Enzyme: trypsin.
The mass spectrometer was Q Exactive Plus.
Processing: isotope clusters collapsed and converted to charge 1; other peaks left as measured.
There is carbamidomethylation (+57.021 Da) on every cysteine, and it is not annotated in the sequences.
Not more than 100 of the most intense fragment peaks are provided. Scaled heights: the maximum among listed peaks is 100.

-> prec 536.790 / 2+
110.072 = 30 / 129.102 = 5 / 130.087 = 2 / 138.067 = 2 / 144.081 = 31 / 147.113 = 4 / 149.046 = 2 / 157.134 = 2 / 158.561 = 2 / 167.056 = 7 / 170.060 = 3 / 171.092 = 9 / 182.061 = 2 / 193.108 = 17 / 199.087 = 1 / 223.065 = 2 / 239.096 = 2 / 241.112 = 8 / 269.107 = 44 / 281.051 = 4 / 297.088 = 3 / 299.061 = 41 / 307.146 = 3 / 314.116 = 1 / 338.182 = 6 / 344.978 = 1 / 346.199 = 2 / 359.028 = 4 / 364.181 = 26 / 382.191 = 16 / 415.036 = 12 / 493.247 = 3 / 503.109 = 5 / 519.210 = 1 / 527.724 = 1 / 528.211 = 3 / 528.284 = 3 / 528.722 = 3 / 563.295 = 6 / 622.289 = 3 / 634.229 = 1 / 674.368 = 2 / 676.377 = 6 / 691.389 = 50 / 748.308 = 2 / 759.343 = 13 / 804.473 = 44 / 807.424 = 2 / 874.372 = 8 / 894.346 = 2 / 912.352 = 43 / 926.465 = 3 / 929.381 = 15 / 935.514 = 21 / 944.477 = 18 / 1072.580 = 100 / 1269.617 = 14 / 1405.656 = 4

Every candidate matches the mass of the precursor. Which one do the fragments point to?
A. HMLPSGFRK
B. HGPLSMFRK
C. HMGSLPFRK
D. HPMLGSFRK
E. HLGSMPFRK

Result: A, HMLPSGFRK.

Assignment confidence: almost certain, 99%
Peak assignments: {"immonium H": 110.072, "y1-H2O": 129.102, "y1-NH3": 130.087, "y1": 147.113, "a2": 241.112, "b2": 269.107, "y6++": 346.199, "b3-H2O": 364.181, "b3": 382.191, "y6-NH3": 674.368, "y6": 691.389, "y7": 804.473, "b8": 926.465, "y8": 935.514}